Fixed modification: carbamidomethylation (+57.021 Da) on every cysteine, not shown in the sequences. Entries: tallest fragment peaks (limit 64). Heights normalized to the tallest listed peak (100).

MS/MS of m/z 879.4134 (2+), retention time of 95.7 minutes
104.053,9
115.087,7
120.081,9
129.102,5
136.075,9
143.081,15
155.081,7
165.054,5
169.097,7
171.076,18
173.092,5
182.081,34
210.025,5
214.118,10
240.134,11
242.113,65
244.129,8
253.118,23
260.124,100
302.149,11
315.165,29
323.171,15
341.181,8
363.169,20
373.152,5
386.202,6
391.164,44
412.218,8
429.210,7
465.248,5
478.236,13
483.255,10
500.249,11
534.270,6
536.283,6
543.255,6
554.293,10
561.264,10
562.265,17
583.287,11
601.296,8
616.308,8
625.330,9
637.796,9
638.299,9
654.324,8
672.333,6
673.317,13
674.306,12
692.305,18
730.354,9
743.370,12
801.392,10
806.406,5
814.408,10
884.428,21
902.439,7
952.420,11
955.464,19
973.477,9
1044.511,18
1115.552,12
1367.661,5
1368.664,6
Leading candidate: TSAMPGFPYPAATAAAAY (0.90)
PTMs: none
Calculated mass: 1756.8131 Da
Precursor mass error: -0.5 ppm
Share of listed intensity explained: 65%
Cleavages seen: 6 of 17
Protein match: RNA binding protein fox-1 homolog 1 (RBFOX1, Q9NWB1)
Precursor neutral mass: 1756.812 Da
Residues the ladder does not order: T1-A3, P5-F7, P8-Y9, P10-A16
Identified fragments:
104.053,9 [imm M]
115.087,7 [AA-28 internal]
120.081,9 [imm F]
129.102,5 [?]
136.075,9 [imm Y]
143.081,15 [AA internal]
155.081,7 [PG internal]
165.054,5 [?]
169.097,7 [PA internal]
171.076,18 [b2-18]
173.092,5 [AT internal]
182.081,34 [y1]
210.025,5 [?]
214.118,10 [AAA internal]
240.134,11 [PAA internal]
242.113,65 [b3-18]
244.129,8 [AAT internal]
253.118,23 [y2]
260.124,100 [b3]
302.149,11 [PGF internal]
315.165,29 [AATA internal]
323.171,15 [?]
341.181,8 [PAAT internal]
363.169,20 [a4]
373.152,5 [b4-18]
386.202,6 [?]
391.164,44 [b4]
412.218,8 [PAATA internal]
429.210,7 [PYPA internal]
465.248,5 [?]
478.236,13 [?]
483.255,10 [PAATAA internal]
500.249,11 [PYPAA internal]
534.270,6 [?]
536.283,6 [?]
543.255,6 [?]
554.293,10 [?]
561.264,10 [?]
562.265,17 [PGFPY internal]
583.287,11 [?]
601.296,8 [PYPAAT internal]
616.308,8 [?]
625.330,9 [?]
637.796,9 [?]
638.299,9 [?]
654.324,8 [?]
672.333,6 [?]
673.317,13 [?]
674.306,12 [?]
692.305,18 [b7]
730.354,9 [?]
743.370,12 [?]
801.392,10 [?]
806.406,5 [y9]
814.408,10 [?]
884.428,21 [?]
902.439,7 [?]
952.420,11 [b9]
955.464,19 [?]
973.477,9 [?]
1044.511,18 [?]
1115.552,12 [?]
1367.661,5 [y14]
1368.664,6 [y14+i]

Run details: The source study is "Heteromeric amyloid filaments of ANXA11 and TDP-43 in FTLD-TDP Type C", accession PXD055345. Sampled organism(s): Homo sapiens. Recorded for this sample: material: prefrontal cortex, sarkosyl-insoluble filament extract; clinical group: FTLD-TDP type C; extract: sarkosyl-insoluble, chymotrypsin digest; fraction: 2. Cleavage enzyme: chymotrypsin. The fragmentation method was HCD, and the measurements were made on Q Exactive Plus.